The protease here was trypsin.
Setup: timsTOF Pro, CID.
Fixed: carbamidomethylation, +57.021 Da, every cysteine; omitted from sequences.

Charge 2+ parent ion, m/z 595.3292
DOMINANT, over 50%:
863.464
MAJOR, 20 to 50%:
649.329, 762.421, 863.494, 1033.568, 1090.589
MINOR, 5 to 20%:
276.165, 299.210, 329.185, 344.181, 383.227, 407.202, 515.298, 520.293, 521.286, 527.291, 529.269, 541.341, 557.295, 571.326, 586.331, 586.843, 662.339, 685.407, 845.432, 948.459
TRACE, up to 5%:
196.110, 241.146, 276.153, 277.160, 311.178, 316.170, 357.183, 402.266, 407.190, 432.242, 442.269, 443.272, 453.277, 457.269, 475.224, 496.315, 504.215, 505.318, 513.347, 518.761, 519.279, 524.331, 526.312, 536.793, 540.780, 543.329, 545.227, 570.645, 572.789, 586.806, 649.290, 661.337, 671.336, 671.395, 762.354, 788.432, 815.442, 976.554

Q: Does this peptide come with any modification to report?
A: Nope.

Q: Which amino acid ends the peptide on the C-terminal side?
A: K (lysine).

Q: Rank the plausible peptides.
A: VGGITLEIMEK (high, 99%)

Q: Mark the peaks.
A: y2 276.153, y3 407.202, y4 520.293, y5 649.329, y6 762.421, y7 863.464, y7++ 432.242, y8 976.554, y9 1033.568, y10 1090.589, b6 541.341, y10-H2O++ 536.793, b3-H2O 196.110, a6 513.347, precursor-H2O++ 586.331, internal GGIT 329.185, internal ITLE 457.269

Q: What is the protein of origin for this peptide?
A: Polyribonucleotide nucleotidyltransferase 1, chloroplastic (PNP1, Q8GZQ3), residues 650 to 660; the same sequence is also encoded elsewhere (other genes: 2).

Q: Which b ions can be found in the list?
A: b6.

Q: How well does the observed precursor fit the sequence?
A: The error is +1.2 ppm, given a calculated m/z of 595.3285.